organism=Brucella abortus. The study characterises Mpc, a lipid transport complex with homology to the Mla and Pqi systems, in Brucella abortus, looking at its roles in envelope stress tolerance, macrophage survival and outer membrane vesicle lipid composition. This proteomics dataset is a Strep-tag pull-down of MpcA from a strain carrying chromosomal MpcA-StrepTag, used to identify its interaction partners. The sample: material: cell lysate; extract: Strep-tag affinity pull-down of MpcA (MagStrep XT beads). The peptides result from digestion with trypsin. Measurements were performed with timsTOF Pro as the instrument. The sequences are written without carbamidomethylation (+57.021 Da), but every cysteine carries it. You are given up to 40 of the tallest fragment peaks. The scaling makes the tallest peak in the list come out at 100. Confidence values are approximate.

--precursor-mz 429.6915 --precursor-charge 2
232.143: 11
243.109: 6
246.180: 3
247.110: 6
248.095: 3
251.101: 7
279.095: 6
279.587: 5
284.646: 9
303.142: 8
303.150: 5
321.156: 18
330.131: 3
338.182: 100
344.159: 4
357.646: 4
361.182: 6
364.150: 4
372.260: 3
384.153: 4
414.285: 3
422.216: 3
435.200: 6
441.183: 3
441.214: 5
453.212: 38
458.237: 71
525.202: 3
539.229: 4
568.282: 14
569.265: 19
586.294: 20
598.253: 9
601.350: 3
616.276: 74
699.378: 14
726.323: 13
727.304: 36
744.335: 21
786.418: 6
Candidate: GGQYDYR
ID confidence: 98%
Formula: C37H51N11O13
Calculated monoisotopic mass: 857.3668 Da
Precursor mass error: +1.9 ppm
Matched intensity: 54%
Cleavages seen: 4 of 6
Source protein: ABC transporter, periplasmic substrate-binding protein, hypothetical (BruAb1_0010, Q57G01)
Protein positions: 286-292
Species: Brucella abortus
Neutral mass: 857.368 Da
Order taken from the database: Y6-R7
Peak labels: 243.109 b3; 321.156 y2-17; 338.182 y2; 435.200 y3-18; 453.212 y3; 616.276 y4; 726.323 y5-18; 727.304 y5-17; 744.335 y5
Likely also present: ASLQPEGR, charge 2, m/z 429.23; its peaks: 232.143 y2; 361.182 y3; 458.237 y4; 586.294 y5; 699.378 y6; 786.418 y7